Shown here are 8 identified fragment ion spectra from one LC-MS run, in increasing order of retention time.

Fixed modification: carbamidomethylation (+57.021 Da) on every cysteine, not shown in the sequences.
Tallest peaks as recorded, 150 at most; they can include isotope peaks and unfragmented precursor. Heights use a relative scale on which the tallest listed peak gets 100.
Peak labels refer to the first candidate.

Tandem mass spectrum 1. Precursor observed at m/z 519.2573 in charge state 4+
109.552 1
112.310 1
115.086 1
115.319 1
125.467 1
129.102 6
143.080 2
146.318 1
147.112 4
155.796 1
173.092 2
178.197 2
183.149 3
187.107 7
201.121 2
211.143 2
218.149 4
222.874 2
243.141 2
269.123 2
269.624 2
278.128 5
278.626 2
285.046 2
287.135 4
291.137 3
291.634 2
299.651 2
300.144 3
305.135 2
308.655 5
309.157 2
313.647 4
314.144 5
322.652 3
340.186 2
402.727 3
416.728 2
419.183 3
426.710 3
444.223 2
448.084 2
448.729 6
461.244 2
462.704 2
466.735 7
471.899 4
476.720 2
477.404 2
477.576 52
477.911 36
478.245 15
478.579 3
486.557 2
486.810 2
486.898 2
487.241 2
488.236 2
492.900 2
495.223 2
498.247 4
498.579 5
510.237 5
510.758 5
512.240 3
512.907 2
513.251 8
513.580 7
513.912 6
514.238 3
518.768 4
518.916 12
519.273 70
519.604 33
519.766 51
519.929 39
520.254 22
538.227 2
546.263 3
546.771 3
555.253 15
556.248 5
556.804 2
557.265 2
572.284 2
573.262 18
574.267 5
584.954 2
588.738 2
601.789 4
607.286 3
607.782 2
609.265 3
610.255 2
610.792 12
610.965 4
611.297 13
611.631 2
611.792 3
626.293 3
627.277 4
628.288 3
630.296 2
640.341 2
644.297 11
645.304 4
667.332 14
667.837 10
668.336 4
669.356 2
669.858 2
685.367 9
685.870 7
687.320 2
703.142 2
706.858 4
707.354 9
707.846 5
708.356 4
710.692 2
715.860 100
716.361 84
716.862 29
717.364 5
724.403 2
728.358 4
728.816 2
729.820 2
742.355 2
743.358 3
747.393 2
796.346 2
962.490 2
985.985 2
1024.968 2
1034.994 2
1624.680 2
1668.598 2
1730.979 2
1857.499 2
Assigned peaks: 147.112: y1, 218.149: y2, 461.244: y4, 747.393: y7, 962.490: y9, 546.263: y10^2, 610.792: y11^2, 667.332: y12^2, 715.860: y13^2, 477.576: y13^3, 611.297: y17^3, 243.141: b2, 573.262: b5, 287.135: b5^2, 644.297: b6, 322.652: b6^2, 129.102: y1-H2O, 201.121: y2-NH3, 601.789: y11-H2O^2, 706.858: y13-H2O^2, 707.354: y13-NH3^2, 555.253: b5-H2O, 278.128: b5-H2O^2, 278.626: b5-NH3^2, 626.293: b6-H2O, 627.277: b6-NH3, 313.647: b6-H2O^2, 314.144: b6-NH3^2, 183.149: int PL-CO, 211.143: int PL, 340.186: int PLE, 477.911: y13^3 iso1, 478.245: y13^3 iso2, 478.579: y13^3 iso3, 574.267: b5 iso1, 611.631: y17^3 iso1, 645.304: b6 iso1, 667.837: y12^2 iso1, 668.336: y12^2 iso2, 716.361: y13^2 iso1, 716.862: y13^2 iso2, 717.364: y13^2 iso3
Matches:
1. NKENSAPLEENTTGKNEAK [near certain, 99%]
Modified residues: none; Error: +1.3 ppm; Matched intensity: 52%; Bonds covered: 11 of 18; Observed mass: 2073.000 Da; Order taken from the database: N1-K2, E3-S5, N11-T12, T13-K15, N16-E17

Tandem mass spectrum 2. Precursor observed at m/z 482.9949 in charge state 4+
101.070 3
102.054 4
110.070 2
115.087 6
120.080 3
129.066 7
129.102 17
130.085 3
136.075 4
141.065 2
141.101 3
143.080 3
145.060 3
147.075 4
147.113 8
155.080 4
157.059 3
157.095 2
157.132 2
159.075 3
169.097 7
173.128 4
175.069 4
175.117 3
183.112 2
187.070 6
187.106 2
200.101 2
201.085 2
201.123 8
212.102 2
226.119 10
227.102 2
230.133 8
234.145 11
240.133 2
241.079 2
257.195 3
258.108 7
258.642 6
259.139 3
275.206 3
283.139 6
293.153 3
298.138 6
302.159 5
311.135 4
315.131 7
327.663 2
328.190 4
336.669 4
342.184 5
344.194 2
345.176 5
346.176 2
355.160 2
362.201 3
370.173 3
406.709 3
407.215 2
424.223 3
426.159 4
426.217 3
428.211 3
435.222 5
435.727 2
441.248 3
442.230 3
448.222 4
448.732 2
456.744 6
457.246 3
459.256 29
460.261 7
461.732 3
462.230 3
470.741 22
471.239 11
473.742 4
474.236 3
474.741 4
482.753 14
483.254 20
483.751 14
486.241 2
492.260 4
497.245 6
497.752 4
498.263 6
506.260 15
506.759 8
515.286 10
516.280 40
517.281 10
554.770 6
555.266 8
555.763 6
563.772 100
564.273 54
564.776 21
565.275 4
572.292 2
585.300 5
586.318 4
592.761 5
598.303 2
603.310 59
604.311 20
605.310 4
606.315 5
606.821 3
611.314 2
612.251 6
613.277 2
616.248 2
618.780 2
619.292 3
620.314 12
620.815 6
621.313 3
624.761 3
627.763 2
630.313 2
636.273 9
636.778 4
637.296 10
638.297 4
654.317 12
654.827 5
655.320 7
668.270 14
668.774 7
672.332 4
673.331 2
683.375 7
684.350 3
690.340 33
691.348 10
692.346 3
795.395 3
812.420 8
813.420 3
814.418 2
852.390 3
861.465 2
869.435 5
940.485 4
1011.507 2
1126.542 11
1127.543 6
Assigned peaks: 147.113: y1, 234.145: y2, 362.201: y3, 459.256: y4, 230.133: y4^2, 516.280: y5, 258.642: y5^2, 603.310: y6, 302.159: y6^2, 690.340: y7, 257.195: b2, 129.102: b2^2, 515.286: b4, 683.375: b6, 342.184: b6^2, 812.420: b7, 406.709: b7^2, 869.435: b8, 435.222: b8^2, 940.485: b9, 470.741: b9^2, 1011.507: b10, 506.260: b10^2, 1126.542: b11, 563.772: b11^2, 620.314: b12^2, 130.085: y1-NH3, 344.194: y3-H2O, 345.176: y3-NH3, 441.248: y4-H2O, 442.230: y4-NH3, 585.300: y6-H2O, 293.153: y6-H2O^2, 672.332: y7-H2O, 336.669: y7-H2O^2, 486.241: y10-H2O^2, 498.263: b4-NH3, 795.395: b7-NH3, 426.217: b8-H2O^2, 461.732: b9-H2O^2, 462.230: b9-NH3^2, 497.245: b10-H2O^2, 554.770: b11-H2O^2, 555.266: b11-NH3^2, 611.314: b12-H2O^2, 654.827: b13-H2O^2, 115.087: int AA-CO, 129.066: int GA, 141.101: int PA-CO, 143.080: int AA, 145.060: int SG, 155.080: int GP, 159.075: int EG-CO, 169.097: int PA, 173.128: int LS-CO, 183.112: int LS-H2O, 187.070: int EG, 200.101: int GAA, 201.085: int AE, 201.123: int LS, 226.119: int PQ, 227.102: int EP, 258.108: int AEG, 283.139: int GPQ, 298.138: int EPA, 315.131: int GAAD, 355.160: int PAEG, 370.173: int SGPQ, 101.070: imm. Q, 102.054: imm. E, 346.176: y3-NH3 iso1, 407.215: b7^2 iso1, 435.727: b8^2 iso1, 460.261: y4 iso1, 471.239: b9^2 iso1, 506.759: b10^2 iso1, 517.281: y5 iso1, 555.763: b11-NH3^2 iso1, 564.273: b11^2 iso1, 564.776: b11^2 iso2, 565.275: b11^2 iso3, 604.311: y6 iso1, 605.310: y6 iso2, 620.815: b12^2 iso1, 621.313: b12^2 iso2, 673.331: y7-H2O iso1, 691.348: y7 iso1, 692.346: y7 iso2, 813.420: b7 iso1, 814.418: b7 iso2, 1127.543: b11 iso1
Matches:
1. KKEEPAEGAADLSSGPQSK [near certain, 99%]
Modified residues: none; Error: +0.9 ppm; Matched intensity: 75%; Bonds covered: 15 of 18; Observed mass: 1927.950 Da; Order taken from the database: P5-A6

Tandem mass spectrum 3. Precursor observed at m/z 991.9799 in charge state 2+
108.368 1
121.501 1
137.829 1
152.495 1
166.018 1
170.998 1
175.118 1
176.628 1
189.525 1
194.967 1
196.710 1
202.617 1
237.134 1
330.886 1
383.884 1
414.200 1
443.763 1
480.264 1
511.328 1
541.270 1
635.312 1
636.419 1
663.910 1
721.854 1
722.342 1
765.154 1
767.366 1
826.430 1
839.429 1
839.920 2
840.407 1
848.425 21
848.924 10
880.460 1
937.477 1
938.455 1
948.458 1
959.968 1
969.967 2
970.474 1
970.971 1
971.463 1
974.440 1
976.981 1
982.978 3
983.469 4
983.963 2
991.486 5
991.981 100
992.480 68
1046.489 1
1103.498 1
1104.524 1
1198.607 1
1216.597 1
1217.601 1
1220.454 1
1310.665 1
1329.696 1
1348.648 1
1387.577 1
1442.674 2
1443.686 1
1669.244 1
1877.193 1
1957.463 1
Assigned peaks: 175.118: y1, 635.312: y6, 1046.489: y10, 1103.498: y11, 1216.597: y12, 1442.674: y14, 721.854: y14^2, 848.425: y16^2, 948.458: y18^2, 541.270: b5, 767.366: b7, 880.460: b8, 937.477: b9, 1348.648: b13, 839.429: y16-H2O^2, 839.920: y16-NH3^2, 982.978: parent-H2O^2, 983.469: parent-NH3^2, 991.981: parent^2, 848.924: y16^2 iso1, 983.963: parent-NH3^2 iso1, 992.480: parent^2 iso1, 1217.601: y12 iso1, 1443.686: y14 iso1
Matches:
1. SAEPRPELGPGQETGTNSR [very likely, 90%]
Modified residues: none; Error: -0.0 ppm; Matched intensity: 90%; Bonds covered: 8 of 18; Observed mass: 1981.945 Da; Order taken from the database: A2-E3, P4-R5, P6-E7, P10-E13, T14-S18

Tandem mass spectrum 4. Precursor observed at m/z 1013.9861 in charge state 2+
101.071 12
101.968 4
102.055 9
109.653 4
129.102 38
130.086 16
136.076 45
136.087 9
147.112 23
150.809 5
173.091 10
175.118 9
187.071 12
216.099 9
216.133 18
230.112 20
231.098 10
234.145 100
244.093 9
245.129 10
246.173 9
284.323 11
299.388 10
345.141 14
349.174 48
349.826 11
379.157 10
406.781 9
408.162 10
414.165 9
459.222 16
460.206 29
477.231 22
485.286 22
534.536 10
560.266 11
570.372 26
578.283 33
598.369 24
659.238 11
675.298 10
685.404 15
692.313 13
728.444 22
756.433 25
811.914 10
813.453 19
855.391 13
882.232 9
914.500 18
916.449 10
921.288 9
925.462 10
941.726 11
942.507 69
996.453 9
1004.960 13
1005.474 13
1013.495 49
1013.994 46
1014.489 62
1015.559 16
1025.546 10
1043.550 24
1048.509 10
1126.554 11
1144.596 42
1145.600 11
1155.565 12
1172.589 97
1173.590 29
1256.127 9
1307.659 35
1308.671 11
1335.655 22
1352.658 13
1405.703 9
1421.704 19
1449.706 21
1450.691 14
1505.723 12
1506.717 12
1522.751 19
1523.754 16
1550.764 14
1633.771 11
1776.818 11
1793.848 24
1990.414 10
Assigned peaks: 147.112: y1, 234.145: y2, 349.174: y3, 477.231: y4, 578.283: y5, 692.313: y6, 855.391: y7, 485.286: b4, 598.369: b5, 685.404: b6, 756.433: b7, 813.453: b8, 942.507: b9, 1043.550: b10, 1172.589: b11, 1335.655: b12, 1449.706: b13, 1550.764: b14, 1793.848: b16, 129.102: y1-H2O, 130.086: y1-NH3, 216.133: y2-H2O, 459.222: y4-H2O, 460.206: y4-NH3, 560.266: y5-H2O, 675.298: y6-NH3, 925.462: b9-NH3, 1025.546: b10-H2O, 1155.565: b11-NH3, 1776.818: b16-NH3, 570.372: a5, 728.444: a7, 1015.559: a10, 1144.596: a11, 1307.659: a12, 1421.704: a13, 1522.751: a14, 1013.994: parent^2, 187.071: int GE, 216.099: int SQ, 230.112: int TQ, 231.098: int ET, 244.093: int QD, 345.141: int TQD, 101.071: imm. Q, 102.055: imm. E, 136.076: imm. Y, 1014.489: parent^2 iso1, 1145.600: a11 iso1, 1173.590: b11 iso1, 1308.671: a12 iso1, 1523.754: a14 iso1
Matches:
1. RLSQISAGETEYNTQDSK [near certain, 99%]
Modified residues: none; Error: -1.3 ppm; Matched intensity: 76%; Bonds covered: 14 of 17; Observed mass: 2025.958 Da; Order taken from the database: R1-Q4

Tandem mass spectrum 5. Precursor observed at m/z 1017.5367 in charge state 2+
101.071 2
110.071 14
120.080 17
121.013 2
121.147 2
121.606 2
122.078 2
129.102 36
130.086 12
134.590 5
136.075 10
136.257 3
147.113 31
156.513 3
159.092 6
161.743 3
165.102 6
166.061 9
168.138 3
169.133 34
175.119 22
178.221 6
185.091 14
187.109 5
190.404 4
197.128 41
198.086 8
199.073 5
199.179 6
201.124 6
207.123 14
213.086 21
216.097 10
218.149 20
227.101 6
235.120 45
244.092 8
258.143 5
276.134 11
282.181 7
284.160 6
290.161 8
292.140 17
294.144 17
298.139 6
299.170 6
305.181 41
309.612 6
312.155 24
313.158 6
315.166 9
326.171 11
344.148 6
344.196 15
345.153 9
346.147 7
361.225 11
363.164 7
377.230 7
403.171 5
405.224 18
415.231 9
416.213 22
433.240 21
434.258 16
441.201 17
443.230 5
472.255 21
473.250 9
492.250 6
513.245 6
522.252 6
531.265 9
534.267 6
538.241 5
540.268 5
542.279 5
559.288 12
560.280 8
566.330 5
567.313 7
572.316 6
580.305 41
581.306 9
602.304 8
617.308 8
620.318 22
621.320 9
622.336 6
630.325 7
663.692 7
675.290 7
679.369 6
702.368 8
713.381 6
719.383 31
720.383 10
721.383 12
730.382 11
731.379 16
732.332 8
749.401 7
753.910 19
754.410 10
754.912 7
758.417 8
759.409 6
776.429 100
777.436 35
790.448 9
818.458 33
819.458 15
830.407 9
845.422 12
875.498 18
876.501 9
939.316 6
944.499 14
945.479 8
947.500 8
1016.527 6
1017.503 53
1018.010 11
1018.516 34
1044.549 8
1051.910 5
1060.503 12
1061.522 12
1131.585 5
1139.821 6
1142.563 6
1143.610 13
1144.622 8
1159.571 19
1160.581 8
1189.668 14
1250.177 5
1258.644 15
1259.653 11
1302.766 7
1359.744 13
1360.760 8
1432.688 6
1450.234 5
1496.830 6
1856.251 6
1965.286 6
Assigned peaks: 147.113: y1, 218.149: y2, 305.181: y3, 433.240: y4, 580.305: y5, 679.369: y6, 776.429: y7, 875.498: y8, 1189.668: y11, 1359.744: y13, 1496.830: y14, 213.086: b2, 312.155: b3, 441.201: b4, 732.332: b7, 845.422: b8, 1060.503: b10, 1159.571: b11, 1258.644: b12, 129.102: y1-H2O, 130.086: y1-NH3, 201.124: y2-NH3, 415.231: y4-H2O, 416.213: y4-NH3, 758.417: y7-H2O, 759.409: y7-NH3, 294.144: b3-H2O, 1142.563: b11-NH3, 185.091: a2, 284.160: a3, 1131.585: a11, 169.133: int PV-CO, 197.128: int PV, 198.086: int SQ-H2O, 207.123: int PH-CO, 216.097: int SQ, 227.101: int EP, 235.120: int PH, 258.143: int GIS, 276.134: int FQ, 292.140: int PHG, 315.166: int SQV, 326.171: int PVE, 344.196: int PVF, 345.153: int FQS-H2O, 363.164: int FQS, 405.224: int PHGI, 472.255: int PVFQ, 559.288: int PVFQS, 560.280: int PVEPH, 617.308: int PVEPHG, 620.318: int PHGISQ, 630.325: int PVFQSA, 101.071: imm. Q, 110.071: imm. H, 120.080: imm. F, 313.158: b3 iso1, 581.306: y5 iso1, 621.320: int PHGISQ iso1, 777.436: y7 iso1, 876.501: y8 iso1, 1160.581: b11 iso1, 1259.653: b12 iso1
Matches:
1. DPVEPHGISQVVPVFQSAK [near certain, 99%]
Modified residues: none; Error: +0.3 ppm; Matched intensity: 58%; Bonds covered: 16 of 18; Observed mass: 2033.059 Da; Order taken from the database: D1-P2, S9-Q10

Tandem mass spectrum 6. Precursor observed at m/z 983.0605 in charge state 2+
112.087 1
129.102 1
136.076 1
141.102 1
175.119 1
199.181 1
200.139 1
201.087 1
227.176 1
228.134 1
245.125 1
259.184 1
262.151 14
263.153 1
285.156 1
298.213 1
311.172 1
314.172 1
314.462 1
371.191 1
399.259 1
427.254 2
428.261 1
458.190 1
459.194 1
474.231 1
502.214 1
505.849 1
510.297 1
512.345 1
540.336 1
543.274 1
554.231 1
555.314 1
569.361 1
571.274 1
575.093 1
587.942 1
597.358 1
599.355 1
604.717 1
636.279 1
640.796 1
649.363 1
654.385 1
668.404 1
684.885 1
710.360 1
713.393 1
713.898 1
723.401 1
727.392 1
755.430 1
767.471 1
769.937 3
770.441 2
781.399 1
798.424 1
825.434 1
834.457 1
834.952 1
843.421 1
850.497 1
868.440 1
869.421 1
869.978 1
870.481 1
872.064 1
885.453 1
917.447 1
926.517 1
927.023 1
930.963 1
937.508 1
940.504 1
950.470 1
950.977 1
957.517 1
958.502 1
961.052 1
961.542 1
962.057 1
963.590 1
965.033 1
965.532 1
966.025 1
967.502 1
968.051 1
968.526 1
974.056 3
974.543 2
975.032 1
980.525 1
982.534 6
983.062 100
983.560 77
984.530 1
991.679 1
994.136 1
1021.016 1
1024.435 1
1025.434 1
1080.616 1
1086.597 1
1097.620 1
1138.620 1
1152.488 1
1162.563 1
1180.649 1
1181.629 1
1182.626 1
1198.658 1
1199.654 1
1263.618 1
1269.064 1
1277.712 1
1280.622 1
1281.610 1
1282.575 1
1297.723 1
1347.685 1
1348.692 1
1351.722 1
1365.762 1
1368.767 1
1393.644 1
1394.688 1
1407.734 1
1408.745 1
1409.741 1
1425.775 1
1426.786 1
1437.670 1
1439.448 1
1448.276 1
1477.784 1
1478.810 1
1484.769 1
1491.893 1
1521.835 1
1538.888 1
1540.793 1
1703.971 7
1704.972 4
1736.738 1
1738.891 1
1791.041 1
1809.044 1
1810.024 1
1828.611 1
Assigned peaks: 175.119: y1, 262.151: y2, 474.231: y4, 727.392: y6, 798.424: y7, 885.453: y8, 1097.620: y10, 1198.658: y11, 1297.723: y12, 649.363: y12^2, 1368.767: y13, 684.885: y13^2, 1425.775: y14, 713.393: y14^2, 769.937: y15^2, 834.457: y16^2, 869.978: y17^2, 926.517: y18^2, 227.176: b2, 298.213: b3, 427.254: b4, 540.336: b5, 597.358: b6, 668.404: b7, 767.471: b8, 1491.893: b15, 1703.971: b17, 245.125: y2-NH3, 710.360: y6-NH3, 781.399: y7-NH3, 967.502: y9-NH3, 1180.649: y11-H2O, 1181.629: y11-NH3, 1351.722: y13-NH3, 1408.745: y14-NH3, 1521.835: y15-NH3, 850.497: b9-H2O, 963.590: b10-H2O, 199.181: a2, 399.259: a4, 512.345: a5, 974.056: parent-H2O^2, 974.543: parent-NH3^2, 983.062: parent^2, 201.087: int AE, 228.134: int GAV, 314.172: int LAE, 371.191: int AEIG, 112.087: imm. R-NH3, 263.153: y2 iso1, 428.261: b4 iso1, 713.898: y14^2 iso1, 770.441: y15^2 iso1, 834.952: y16^2 iso1, 870.481: y17^2 iso1, 927.023: y18^2 iso1, 983.560: parent^2 iso1, 1182.626: y11-NH3 iso1, 1199.654: y11 iso1, 1409.741: y14-NH3 iso1, 1426.786: y14 iso1, 1704.972: b17 iso1
Matches:
1. LLAEIGAVTLVSAPRPDSR [near certain, 99%]
Modified residues: none; Error: +0.5 ppm; Matched intensity: 88%; Bonds covered: 15 of 18; Observed mass: 1964.106 Da; Order taken from the database: L10-V11, P14-R15, P16-D17

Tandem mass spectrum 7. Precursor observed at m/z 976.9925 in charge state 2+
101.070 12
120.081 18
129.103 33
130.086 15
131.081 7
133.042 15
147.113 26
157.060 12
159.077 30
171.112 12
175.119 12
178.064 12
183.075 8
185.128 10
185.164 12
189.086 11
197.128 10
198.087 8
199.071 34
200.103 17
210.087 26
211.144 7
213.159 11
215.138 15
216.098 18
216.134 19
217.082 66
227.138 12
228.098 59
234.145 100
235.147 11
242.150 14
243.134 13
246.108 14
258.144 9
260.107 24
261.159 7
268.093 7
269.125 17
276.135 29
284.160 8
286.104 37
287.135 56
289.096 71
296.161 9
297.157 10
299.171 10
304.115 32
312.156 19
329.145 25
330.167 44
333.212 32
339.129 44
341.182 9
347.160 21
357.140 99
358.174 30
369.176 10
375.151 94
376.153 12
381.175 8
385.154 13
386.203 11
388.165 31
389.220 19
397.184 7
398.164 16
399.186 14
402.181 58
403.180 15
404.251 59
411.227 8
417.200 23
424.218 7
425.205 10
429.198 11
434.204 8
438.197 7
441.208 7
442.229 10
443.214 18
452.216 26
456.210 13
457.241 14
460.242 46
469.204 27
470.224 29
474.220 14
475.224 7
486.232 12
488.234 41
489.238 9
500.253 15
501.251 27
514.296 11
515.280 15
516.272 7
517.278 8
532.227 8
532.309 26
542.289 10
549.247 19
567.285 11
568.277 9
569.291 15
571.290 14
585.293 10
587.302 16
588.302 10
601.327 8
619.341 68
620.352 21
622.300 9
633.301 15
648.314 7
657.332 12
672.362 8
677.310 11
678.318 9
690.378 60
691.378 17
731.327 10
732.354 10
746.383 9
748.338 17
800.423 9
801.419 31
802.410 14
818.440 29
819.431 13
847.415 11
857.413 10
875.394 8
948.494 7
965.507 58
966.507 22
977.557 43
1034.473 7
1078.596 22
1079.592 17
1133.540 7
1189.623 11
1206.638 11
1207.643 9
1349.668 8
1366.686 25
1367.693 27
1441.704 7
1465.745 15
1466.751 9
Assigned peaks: 147.113: y1, 234.145: y2, 333.212: y3, 404.251: y4, 532.309: y5, 619.341: y6, 690.378: y7, 818.440: y8, 965.507: y9, 1078.596: y10, 1206.638: y11, 1366.686: y12, 1465.745: y13, 159.077: b2, 246.108: b3, 375.151: b4, 488.234: b5, 587.302: b6, 875.394: b8, 129.103: y1-H2O, 130.086: y1-NH3, 216.134: y2-H2O, 514.296: y5-H2O, 515.280: y5-NH3, 601.327: y6-H2O, 672.362: y7-H2O, 800.423: y8-H2O, 801.419: y8-NH3, 1189.623: y11-NH3, 228.098: b3-H2O, 357.140: b4-H2O, 470.224: b5-H2O, 569.291: b6-H2O, 131.081: a2, 460.242: a5, 171.112: int AV, 185.164: int IV-CO, 189.086: int SE-CO, 198.087: int SQ-H2O, 199.071: int SE-H2O, 200.103: int QA, 213.159: int IV, 215.138: int EI-CO, 216.098: int SQ, 217.082: int SE, 242.150: int QL, 243.134: int EI, 258.144: int AVS, 260.107: int VC, 261.159: int LF, 269.125: int QAS-H2O, 276.135: int FQ, 286.104: int SSE-H2O, 287.135: int QAS, 289.096: int CQ, 299.171: int QAV, 304.115: int SSE, 312.156: int SEI-H2O, 330.167: int SEI, 358.174: int ASQA, 386.203: int SQAV, 388.165: int VCQ, 389.220: int QLF, 402.181: int CQL, 417.200: int SSEI, 434.204: int FQAS, 501.251: int IVCQ, 517.278: int QLFQ, 549.247: int CQLF, 101.070: imm. Q, 120.081: imm. F, 133.042: imm. C(cam), 235.147: y2 iso1, 376.153: b4 iso1, 403.180: int CQL iso1, 489.238: b5 iso1, 588.302: b6 iso1, 691.378: y7 iso1, 966.507: y9 iso1, 1079.592: y10 iso1, 1207.643: y11 iso1, 1367.693: y12 iso1, 1466.751: y13 iso1
Matches:
1. ASSEIVCQLFQASQAVSK [near certain, 99%]
Modified residues: only the fixed ones; Error: +1.6 ppm; Matched intensity: 72%; Bonds covered: 16 of 17; Observed mass: 1951.970 Da; Order taken from the database: A1-S2

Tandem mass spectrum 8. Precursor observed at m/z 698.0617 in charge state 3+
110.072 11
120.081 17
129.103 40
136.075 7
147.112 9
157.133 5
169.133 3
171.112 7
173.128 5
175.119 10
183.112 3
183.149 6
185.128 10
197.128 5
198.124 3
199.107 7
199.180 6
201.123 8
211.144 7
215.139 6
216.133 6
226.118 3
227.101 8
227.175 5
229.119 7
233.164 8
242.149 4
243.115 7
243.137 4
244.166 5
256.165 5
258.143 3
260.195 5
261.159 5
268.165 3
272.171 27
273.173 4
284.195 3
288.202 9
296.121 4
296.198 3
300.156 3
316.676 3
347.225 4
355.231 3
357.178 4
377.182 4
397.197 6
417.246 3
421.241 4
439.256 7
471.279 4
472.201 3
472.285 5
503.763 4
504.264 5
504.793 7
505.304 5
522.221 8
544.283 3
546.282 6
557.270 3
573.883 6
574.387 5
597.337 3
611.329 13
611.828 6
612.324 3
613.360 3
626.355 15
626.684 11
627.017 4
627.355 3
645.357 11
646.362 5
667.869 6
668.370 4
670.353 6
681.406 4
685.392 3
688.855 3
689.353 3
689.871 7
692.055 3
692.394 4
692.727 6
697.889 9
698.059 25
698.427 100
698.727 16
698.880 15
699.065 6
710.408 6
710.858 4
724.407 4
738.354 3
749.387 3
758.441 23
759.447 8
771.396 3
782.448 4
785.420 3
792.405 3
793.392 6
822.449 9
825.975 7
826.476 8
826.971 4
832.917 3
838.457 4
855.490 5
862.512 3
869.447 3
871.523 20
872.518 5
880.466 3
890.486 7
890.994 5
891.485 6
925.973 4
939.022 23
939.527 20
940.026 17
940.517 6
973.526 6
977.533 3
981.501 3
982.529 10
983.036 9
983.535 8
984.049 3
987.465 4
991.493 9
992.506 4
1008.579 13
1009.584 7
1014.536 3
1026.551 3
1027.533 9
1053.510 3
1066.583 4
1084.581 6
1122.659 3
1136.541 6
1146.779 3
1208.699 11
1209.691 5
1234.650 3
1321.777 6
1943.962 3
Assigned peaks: 175.119: y1, 288.202: y2, 417.246: y3, 546.282: y4, 645.357: y5, 758.441: y6, 871.523: y7, 1008.579: y8, 504.793: y8^2, 1208.699: y10, 1321.777: y11, 782.448: y13^2, 825.975: y14^2, 890.486: y15^2, 939.022: y16^2, 982.529: y17^2, 216.133: b2, 771.396: b7, 1084.581: b10, 611.329: b11^2, 667.869: b12^2, 724.407: b13^2, 838.457: b15^2, 973.526: y17-H2O^2, 198.124: b2-H2O, 199.107: b2-NH3, 1066.583: b10-H2O, 692.055: parent-H2O^3, 692.394: parent-NH3^3, 698.059: parent^3, 110.072: imm. H, 611.828: b11^2 iso1, 612.324: b11^2 iso2, 646.362: y5 iso1, 668.370: b12^2 iso1, 692.727: parent-NH3^3 iso1, 759.447: y6 iso1, 826.476: y14^2 iso1, 826.971: y14^2 iso2, 890.994: y15^2 iso1, 939.527: y16^2 iso1, 940.026: y16^2 iso2, 983.036: y17^2 iso1, 983.535: y17^2 iso2, 1009.584: y8 iso1
Matches:
1. KSPESEILSLHLLVEELR [near certain, 99%]
Modified residues: none; Error: +2.7 ppm; Matched intensity: 36%; Bonds covered: 15 of 17; Observed mass: 2091.163 Da; Order taken from the database: E6-I7, S9-L10

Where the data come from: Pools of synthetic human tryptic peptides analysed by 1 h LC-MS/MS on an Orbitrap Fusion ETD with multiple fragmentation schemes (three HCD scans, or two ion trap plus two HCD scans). Sample conditions: run type: standard. Fragmentation was done with HCD. No biological sample was used; the peptides were synthesised.